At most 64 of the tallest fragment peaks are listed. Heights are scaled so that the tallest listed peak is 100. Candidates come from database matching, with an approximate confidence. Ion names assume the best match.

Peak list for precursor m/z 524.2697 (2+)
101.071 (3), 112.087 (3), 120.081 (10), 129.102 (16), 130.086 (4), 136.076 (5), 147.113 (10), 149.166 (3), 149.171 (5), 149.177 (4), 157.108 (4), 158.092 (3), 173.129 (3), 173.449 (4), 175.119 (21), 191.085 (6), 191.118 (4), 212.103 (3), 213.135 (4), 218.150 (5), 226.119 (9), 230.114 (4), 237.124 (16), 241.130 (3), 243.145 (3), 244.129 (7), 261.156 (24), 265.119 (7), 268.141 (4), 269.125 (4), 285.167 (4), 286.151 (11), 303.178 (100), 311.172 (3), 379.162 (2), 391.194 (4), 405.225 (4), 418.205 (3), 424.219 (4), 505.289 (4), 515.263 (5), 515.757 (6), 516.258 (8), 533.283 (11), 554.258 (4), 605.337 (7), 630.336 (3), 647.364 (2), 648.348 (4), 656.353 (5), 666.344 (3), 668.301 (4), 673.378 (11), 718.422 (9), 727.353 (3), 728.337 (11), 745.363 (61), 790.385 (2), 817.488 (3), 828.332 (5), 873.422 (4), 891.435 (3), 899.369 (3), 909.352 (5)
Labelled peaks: 101.071 immonium Q, 112.087 immonium R-NH3, 120.081 immonium F, 157.108 y1-H2O, 158.092 y1-NH3, 175.119 y1, 226.119 internal QP, 241.130 b2-NH3, 285.167 y2-H2O, 286.151 y2-NH3, 303.178 y2, 405.225 b3, 418.205 y3, 505.289 a4, 515.263 y4, 515.757 precursor-NH3(2+), 516.258 b4-NH3, 533.283 b4, 630.336 b5, 727.353 b6-H2O, 728.337 b6-NH3, 745.363 b6, 790.385 y6, 873.422 b7, 891.435 y7
Putative peptide: RTFQPN[Deamidated]QR (almost certain)
Monoisotopic mass: 1046.5257 Da | Intensity explained: 57% | Protein: Large ribosomal subunit protein bL34 (rpmH, P68997) | Measured neutral mass: 1046.525 Da | Order not fixed by the main ion series: none

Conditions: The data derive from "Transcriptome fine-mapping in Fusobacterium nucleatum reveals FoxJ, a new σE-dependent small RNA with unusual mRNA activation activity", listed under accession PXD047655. The sample originates from Fusobacterium nucleatum subsp. nucleatum ATCC 23726. Experimental condition: strain: ATCC 23726; material: cells; genome: NZ_CP028109.1. For digestion, trypsin was used. Instrument used: Orbitrap Fusion. Fragmentation used: HCD.